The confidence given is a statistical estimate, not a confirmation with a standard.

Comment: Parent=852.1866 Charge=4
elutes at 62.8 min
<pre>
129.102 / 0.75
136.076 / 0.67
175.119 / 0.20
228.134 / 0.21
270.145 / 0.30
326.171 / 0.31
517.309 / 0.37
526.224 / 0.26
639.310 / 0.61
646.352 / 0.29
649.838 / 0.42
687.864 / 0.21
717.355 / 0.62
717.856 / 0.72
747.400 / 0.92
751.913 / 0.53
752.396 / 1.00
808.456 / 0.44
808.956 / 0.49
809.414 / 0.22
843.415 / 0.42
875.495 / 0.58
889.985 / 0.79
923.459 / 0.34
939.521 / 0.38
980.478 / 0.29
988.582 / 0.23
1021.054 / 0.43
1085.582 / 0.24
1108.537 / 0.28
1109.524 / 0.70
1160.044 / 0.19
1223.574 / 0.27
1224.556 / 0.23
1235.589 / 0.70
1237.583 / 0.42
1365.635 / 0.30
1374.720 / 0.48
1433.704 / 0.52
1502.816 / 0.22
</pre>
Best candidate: [Gln->pyro-Glu]-QREEIIGNGEQQYVYLKDGDVIKTEGATLR [99%]
Mods: cyclisation to pyroglutamate on the N-terminus
Theoretical neutral mass: 3404.7212 Da
Organism: Homo sapiens
Precursor neutral mass: 3404.717 Da
Peak identities: 136.076 imm(Y); 175.119 y1; 517.309 y5; 526.224 b4; 639.310 b5; 646.352 y6; 687.864 y13(2+); 747.400 y7; 751.913 y14(2+); 752.396 b6; 808.456 y15(2+); 808.956 y15(2+) iso1; 809.414 b7; 875.495 y8; 889.985 y16(2+); 923.459 b8; 939.521 y17(2+); 980.478 b9; 988.582 y9; 1021.054 y18(2+); 1109.524 b10; 1160.044 b20(2+); 1237.583 b11; 1365.635 b12; 1374.720 y13; 1502.816 y14

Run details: Organism: Homo sapiens. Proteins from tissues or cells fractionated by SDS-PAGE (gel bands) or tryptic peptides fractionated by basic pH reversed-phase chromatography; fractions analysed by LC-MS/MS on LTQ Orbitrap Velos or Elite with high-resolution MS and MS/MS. Experimental condition: clinical group: histologically normal; time: fetal; material: gut; extract: basic reversed-phase peptide fractionation; method: basic reversed-phase fractionation, LTQ Orbitrap Elite; fraction: 05. The method of fragmentation was HCD.